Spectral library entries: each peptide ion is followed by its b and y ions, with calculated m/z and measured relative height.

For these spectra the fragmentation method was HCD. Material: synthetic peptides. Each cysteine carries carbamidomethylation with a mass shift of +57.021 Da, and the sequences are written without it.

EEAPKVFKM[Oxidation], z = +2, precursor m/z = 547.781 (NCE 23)
166.053 (Intensität 76) "y1"
259.092 (Intensität 38) "b2"
294.148 (Intensität 14) "y2"
330.130 (Intensität 25) "b3"
383.220 (Intensität 33) "y6^2+"
418.739 (Intensität 100) "y7^2+"
441.217 (Intensität 19) "y3"
483.260 (Intensität 38) "y8^2+"
540.285 (Intensität 28) "y4"
555.277 (Intensität 2) "b5"
654.346 (Intensität 14) "b6"
668.380 (Intensität 6) "y5"
765.433 (Intensität 90) "y6"
801.414 (Intensität 14) "b7"
836.470 (Intensität 40) "y7"
929.509 (Intensität 48) "b8"

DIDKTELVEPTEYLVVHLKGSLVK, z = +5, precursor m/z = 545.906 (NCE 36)
147.113 (Intensität 69) "y1"
211.143 (Intensität 4) "y6^3+"
229.118 (Intensität 49) "b2"
246.181 (Intensität 17) "y2"
287.148 (Intensität 2) "b5^2+"
351.669 (Intensität 4) "b6^2+"
359.265 (Intensität 4) "y3"
360.569 (Intensität 3) "y10^3+"
372.753 (Intensität 3) "y7^2+"
398.264 (Intensität 7) "y11^3+"
408.211 (Intensität 6) "b7^2+"
441.282 (Intensität 61) "y8^2+"
446.297 (Intensität 4) "y4"
452.618 (Intensität 8) "y12^3+"
457.745 (Intensität 7) "b8^2+"
472.240 (Intensität 9) "b4"
490.816 (Intensität 63) "y9^2+"
503.319 (Intensität 25) "y5"
529.315 (Intensität 4) "y14^3+"
540.350 (Intensität 99) "y10^2+"
561.666 (Intensität 83) "y15^3+"
573.288 (Intensität 9) "b5"
596.892 (Intensität 100) "y11^2+"
631.414 (Intensität 26) "y6"
675.398 (Intensität 5) "y18^3+"
678.424 (Intensität 82) "y12^2+"
702.330 (Intensität 33) "b6"
718.412 (Intensität 6) "y19^3+"
742.945 (Intensität 40) "y13^2+"
744.498 (Intensität 26) "y7"
793.469 (Intensität 32) "y14^2+"
815.415 (Intensität 63) "b7"
841.996 (Intensität 21) "y15^2+"
881.557 (Intensität 29) "y8"
906.517 (Intensität 6) "y16^2+"
914.483 (Intensität 22) "b8"
980.625 (Intensität 20) "y9"
1043.526 (Intensität 14) "b9"
1079.693 (Intensität 10) "y10"

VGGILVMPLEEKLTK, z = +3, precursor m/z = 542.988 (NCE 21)
147.113 (Intensität 1) "y1"
157.097 (Intensität 16) "b2"
214.119 (Intensität 8) "b3"
248.160 (Intensität 1) "y2"
327.203 (Intensität 17) "b4"
440.287 (Intensität 12) "b5"
479.284 (Intensität 18) "y8^2+"
489.340 (Intensität 1) "y4"
539.355 (Intensität 7) "b6"
544.805 (Intensität 22) "y9^2+"
594.339 (Intensität 34) "y10^2+"
618.382 (Intensität 1) "y5"
650.881 (Intensität 90) "y11^2+"
670.396 (Intensität 2) "b7"
707.423 (Intensität 7) "y12^2+"
735.934 (Intensität 55) "y13^2+"
747.425 (Intensität 2) "y6"
764.444 (Intensität 100) "y14^2+"
860.509 (Intensität 1) "y7"
957.562 (Intensität 17) "y8"
1088.602 (Intensität 6) "y9"
1187.670 (Intensität 2) "y10"

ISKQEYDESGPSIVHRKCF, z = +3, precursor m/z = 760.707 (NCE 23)
201.123 (Intensität 5) "b2"
326.117 (Intensität 11) "y2"
329.218 (Intensität 16) "b3"
423.724 (Intensität 7) "y6^2+"
457.277 (Intensität 21) "b4"
572.308 (Intensität 14) "y9^2+"
586.320 (Intensität 13) "b5"
600.819 (Intensität 10) "y10^2+"
610.313 (Intensität 8) "y4"
644.335 (Intensität 24) "y11^2+"
708.856 (Intensität 32) "y12^2+"
747.372 (Intensität 15) "y5"
766.370 (Intensität 12) "y13^2+"
835.905 (Intensität 6) "b15^2+"
846.440 (Intensität 12) "y6"
847.901 (Intensität 46) "y14^2+"
864.410 (Intensität 11) "b7"
912.423 (Intensität 66) "y15^2+"
976.452 (Intensität 100) "y16^2+"
978.003 (Intensität 10) "b17^2+"
1040.500 (Intensität 19) "y17^2+"
1084.016 (Intensität 13) "y18^2+"

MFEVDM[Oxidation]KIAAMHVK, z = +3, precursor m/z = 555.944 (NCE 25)
147.113 (Intensität 6) "y1"
246.181 (Intensität 4) "y2"
279.116 (Intensität 23) "b2"
383.240 (Intensität 5) "y3"
408.159 (Intensität 9) "b3"
505.738 (Intensität 1) "b8^2+"
514.281 (Intensität 4) "y4"
522.788 (Intensität 20) "y9^2+"
541.256 (Intensität 1) "b9^2+"
580.302 (Intensität 14) "y10^2+"
585.318 (Intensität 11) "y5"
629.836 (Intensität 29) "y11^2+"
656.355 (Intensität 23) "y6"
694.357 (Intensität 100) "y12^2+"
710.825 (Intensität 2) "b12^2+"
767.891 (Intensität 85) "y13^2+"
769.439 (Intensität 9) "y7"

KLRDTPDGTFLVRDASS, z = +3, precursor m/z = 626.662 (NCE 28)
106.050 (Intensität 24) "y1"
193.082 (Intensität 20) "y2"
356.211 (Intensität 3) "b6^2+"
374.203 (Intensität 4) "y7^2+"
413.725 (Intensität 31) "b7^2+"
442.235 (Intensität 18) "b8^2+"
447.738 (Intensität 10) "y8^2+"
492.759 (Intensität 62) "b9^2+"
513.314 (Intensität 15) "b4"
535.247 (Intensität 27) "y5"
566.293 (Intensität 48) "b10^2+"
614.362 (Intensität 11) "b5"
622.835 (Intensität 28) "b11^2+"
632.812 (Intensität 6) "y12^2+"
634.315 (Intensität 93) "y6"
672.370 (Intensität 9) "b12^2+"
683.336 (Intensität 4) "y13^2+"
747.400 (Intensität 100) "y7"
750.420 (Intensität 4) "b13^2+"
807.934 (Intensität 16) "b14^2+"
826.442 (Intensität 11) "b7"
843.452 (Intensität 39) "b15^2+"
875.442 (Intensität 14) "y16^2+"
883.463 (Intensität 15) "b8"
886.968 (Intensität 28) "b16^2+"
894.468 (Intensität 58) "y8"
984.511 (Intensität 16) "b9"
995.516 (Intensität 9) "y9"
1052.537 (Intensität 13) "y10"
1131.579 (Intensität 9) "b10"
1167.564 (Intensität 4) "y11"

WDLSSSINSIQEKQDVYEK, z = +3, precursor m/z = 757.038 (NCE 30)
147.113 (Intensität 21) "y1"
276.155 (Intensität 23) "y2"
302.114 (Intensität 100) "b2"
415.198 (Intensität 13) "b3"
439.219 (Intensität 34) "y3"
455.237 (Intensität 3) "y7^2+"
538.287 (Intensität 16) "y4"
583.788 (Intensität 4) "y9^2+"
640.330 (Intensität 4) "y10^2+"
653.314 (Intensität 11) "y5"
683.846 (Intensität 10) "y11^2+"
740.868 (Intensität 33) "y12^2+"
781.373 (Intensität 15) "y6"
797.410 (Intensität 22) "y13^2+"
840.926 (Intensität 36) "y14^2+"
884.442 (Intensität 61) "y15^2+"
909.468 (Intensität 18) "y7"
927.958 (Intensität 82) "y16^2+"
984.500 (Intensität 66) "y17^2+"
1038.510 (Intensität 17) "y8"
1042.013 (Intensität 38) "y18^2+"
1166.569 (Intensität 26) "y9"
1279.653 (Intensität 9) "y10"
1366.685 (Intensität 11) "y11"
1480.728 (Intensität 15) "y12"